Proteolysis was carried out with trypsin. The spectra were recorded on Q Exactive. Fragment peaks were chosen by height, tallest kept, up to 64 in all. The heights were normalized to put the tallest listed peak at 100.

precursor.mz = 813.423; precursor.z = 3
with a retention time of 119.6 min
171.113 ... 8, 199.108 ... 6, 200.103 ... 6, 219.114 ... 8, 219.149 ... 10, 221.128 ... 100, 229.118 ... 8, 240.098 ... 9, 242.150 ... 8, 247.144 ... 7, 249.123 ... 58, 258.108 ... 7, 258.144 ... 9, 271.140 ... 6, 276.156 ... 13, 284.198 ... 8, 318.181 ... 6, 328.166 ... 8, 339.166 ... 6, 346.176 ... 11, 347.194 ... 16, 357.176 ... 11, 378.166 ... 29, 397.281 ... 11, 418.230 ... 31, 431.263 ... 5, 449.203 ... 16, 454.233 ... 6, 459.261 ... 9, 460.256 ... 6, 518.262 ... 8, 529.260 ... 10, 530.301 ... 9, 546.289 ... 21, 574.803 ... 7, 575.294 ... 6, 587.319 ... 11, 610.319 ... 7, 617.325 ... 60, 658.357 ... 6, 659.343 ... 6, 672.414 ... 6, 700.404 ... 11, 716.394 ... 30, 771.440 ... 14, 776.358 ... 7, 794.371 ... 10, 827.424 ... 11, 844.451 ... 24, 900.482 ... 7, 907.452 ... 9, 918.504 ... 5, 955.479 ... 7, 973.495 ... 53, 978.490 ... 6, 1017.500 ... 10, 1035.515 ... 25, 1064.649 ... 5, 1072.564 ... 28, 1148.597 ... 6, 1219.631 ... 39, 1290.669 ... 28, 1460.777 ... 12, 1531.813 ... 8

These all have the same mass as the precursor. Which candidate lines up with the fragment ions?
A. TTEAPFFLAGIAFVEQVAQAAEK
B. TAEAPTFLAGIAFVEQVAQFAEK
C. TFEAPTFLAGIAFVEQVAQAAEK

Answer: C
How many b and y ions does each candidate match? 19 for A, 6 for B and 22 for C.

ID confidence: very high, 99%
Peak annotations: 276.156 is y2; 347.194 is y3; 418.230 is y4; 546.289 is y5; 617.325 is y6; 716.394 is y7; 844.451 is y8; 973.495 is y9; 1072.564 is y10; 610.319 is y11++; 1290.669 is y12; 1460.777 is y14; 1531.813 is y15; 249.123 is b2; 378.166 is b3; 449.203 is b4; 794.371 is b7; 907.452 is b8; 978.490 is b9; 1035.515 is b10; 1148.597 is b11; 1219.631 is b12; 258.144 is y2-H2O; 529.260 is y5-NH3; 827.424 is y8-NH3; 955.479 is y9-H2O; 776.358 is b7-H2O; 1017.500 is b10-H2O; 221.128 is a2; 171.113 is int GI; 199.108 is int PT; 200.103 is int AQ; 219.114 is int AF; 219.149 is int FV-CO; 229.118 is int VE; 240.098 is int EQ-H2O; 242.150 is int LAG; 247.144 is int FV; 258.108 is int EQ; 271.140 is int AQA; 318.181 is int AFV; 328.166 is int PTF-H2O; 339.166 is int VEQ-H2O; 346.176 is int PTF; 357.176 is int VEQ; 431.263 is int IAFV; 459.261 is int PTFL; 530.301 is int PTFLA; 587.319 is int PTFLAG